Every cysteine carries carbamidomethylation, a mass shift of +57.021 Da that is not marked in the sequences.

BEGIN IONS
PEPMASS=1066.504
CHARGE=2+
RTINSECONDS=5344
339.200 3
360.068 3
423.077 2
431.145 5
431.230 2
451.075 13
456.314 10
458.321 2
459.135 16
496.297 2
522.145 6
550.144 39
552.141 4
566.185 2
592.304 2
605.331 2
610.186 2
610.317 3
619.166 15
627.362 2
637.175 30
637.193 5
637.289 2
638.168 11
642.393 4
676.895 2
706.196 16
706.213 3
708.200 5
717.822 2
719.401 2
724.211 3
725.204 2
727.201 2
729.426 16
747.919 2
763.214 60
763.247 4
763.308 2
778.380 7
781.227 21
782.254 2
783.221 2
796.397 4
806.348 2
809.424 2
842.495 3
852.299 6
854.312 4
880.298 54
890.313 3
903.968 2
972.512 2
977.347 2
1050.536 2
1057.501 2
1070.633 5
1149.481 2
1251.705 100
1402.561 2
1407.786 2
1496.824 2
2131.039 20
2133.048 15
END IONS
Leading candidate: CMCVSSGVPSPQISWPVLK
Certainty: 0.90
Other candidates: none in contention
PTMs: only the fixed ones; Calculated mass: 2131.0264 Da; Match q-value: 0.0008; Measured neutral mass: 2130.993 Da
Fragment matches:
  339.200 internal PQI
  456.314 y4+
  610.317 internal PSPQIS
  642.393 y5+
  729.426 y6+
  747.919 y14++
  782.254 b7+
  1057.501 p-H2O++
  1251.705 y11+
  1407.786 y13+

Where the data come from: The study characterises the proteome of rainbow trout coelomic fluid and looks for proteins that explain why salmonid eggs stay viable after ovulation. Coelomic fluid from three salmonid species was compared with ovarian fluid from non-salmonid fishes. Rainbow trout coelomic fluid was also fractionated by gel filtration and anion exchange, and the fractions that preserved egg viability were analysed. Digestion enzyme: trypsin. The measurements were made on timsTOF Pro.